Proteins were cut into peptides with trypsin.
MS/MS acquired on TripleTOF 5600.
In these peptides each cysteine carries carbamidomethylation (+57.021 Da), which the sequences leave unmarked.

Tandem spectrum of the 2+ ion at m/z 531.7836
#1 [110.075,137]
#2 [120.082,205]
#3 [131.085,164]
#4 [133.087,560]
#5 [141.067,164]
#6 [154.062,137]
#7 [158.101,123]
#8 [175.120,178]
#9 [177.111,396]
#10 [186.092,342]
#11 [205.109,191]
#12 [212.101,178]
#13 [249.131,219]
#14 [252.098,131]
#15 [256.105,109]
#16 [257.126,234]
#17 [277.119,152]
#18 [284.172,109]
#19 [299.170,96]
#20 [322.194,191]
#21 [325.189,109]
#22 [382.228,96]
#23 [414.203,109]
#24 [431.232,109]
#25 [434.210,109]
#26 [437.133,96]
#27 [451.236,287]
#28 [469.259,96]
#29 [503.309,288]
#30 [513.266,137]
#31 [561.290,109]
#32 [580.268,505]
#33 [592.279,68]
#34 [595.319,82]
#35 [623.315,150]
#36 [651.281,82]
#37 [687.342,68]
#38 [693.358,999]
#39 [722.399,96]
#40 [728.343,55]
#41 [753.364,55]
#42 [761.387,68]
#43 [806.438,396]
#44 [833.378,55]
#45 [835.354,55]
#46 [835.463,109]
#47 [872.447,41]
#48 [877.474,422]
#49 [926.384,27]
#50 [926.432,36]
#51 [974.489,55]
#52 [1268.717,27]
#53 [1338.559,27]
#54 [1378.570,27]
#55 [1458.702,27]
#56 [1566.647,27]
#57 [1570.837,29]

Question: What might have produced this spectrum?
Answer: ANALLEFER
Confidence: 99%

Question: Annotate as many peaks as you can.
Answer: y1 175.120 | y3 451.236 | y4 580.268 | y5 693.358 | y6 806.438 | y7 877.474 | b3 257.126 | y3-17 434.210 | y8-17 974.489 | b6-17 595.319 | int. NAL 299.170 | imm. F 120.082

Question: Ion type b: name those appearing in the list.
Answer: b3.

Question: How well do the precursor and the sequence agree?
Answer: The m/z should be 531.7826 in theory, so the error is +2.0 ppm.